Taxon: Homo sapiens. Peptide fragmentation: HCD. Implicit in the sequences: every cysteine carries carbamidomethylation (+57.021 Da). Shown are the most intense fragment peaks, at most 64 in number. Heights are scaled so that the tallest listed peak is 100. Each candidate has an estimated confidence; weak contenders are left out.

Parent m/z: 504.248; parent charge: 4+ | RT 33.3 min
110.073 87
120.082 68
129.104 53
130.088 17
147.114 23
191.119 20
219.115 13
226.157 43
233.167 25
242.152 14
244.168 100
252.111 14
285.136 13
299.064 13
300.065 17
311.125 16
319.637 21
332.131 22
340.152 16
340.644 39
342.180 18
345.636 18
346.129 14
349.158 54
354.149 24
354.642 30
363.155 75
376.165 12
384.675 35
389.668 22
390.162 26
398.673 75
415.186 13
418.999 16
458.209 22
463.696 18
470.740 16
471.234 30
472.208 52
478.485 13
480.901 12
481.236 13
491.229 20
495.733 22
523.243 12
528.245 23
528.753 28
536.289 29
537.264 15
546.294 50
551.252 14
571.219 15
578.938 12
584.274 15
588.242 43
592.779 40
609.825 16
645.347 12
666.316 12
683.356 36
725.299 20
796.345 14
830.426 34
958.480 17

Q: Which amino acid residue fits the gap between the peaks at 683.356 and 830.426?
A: Taking the difference yields 147.070, in agreement with phenylalanine (F), residue mass 147.068.

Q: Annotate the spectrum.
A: 147.114 = y1 +K | 244.168 = y2 +P | 546.294 = y5 +NST | 683.356 = y6 +H | 342.180 = y6(2+) | 830.426 = y7 +F | 958.480 = y8 +Q | 536.289 = y9(2+) +L | 609.825 = y10(2+) +F | 645.347 = y11(2+) +A | 588.242 = b5 | 725.299 = b6 +H | 363.155 = b6(2+) | 796.345 = b7 +A | 398.673 = b7(2+) | 472.208 = b8(2+) +F | 528.753 = b9(2+) +L | 592.779 = b10(2+) +Q | 666.316 = b11(2+) +F | 528.245 = b13(3+) +HN | 129.104 = y1-H2O | 130.088 = y1-NH3 | 226.157 = y2-H2O | 470.740 = y8-H2O(2+) | 471.234 = y8-NH3(2+) | 571.219 = b5-NH3 | 354.149 = b6-H2O(2+) | 354.642 = b6-NH3(2+) | 389.668 = b7-H2O(2+) | 390.162 = b7-NH3(2+) | 463.696 = b8-NH3(2+) | 584.274 = b10-NH3(2+) | 191.119 = int(AF-CO) | 219.115 = int(AF) | 242.152 = int(LQ) | 252.111 = int(HN) | 285.136 = int(FH) | 110.073 = imm. H | 120.082 = imm. F

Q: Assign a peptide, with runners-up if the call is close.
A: {"NSDRDHAFLQFHNSTPK": 0.99}

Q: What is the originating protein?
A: Voltage-dependent calcium channel gamma-3 subunit (CACNG3, O60359), residues 281 to 297.

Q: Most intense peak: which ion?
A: m/z 244.168 is labelled y2, which refers to the last 2 residues (PK), charge 1+.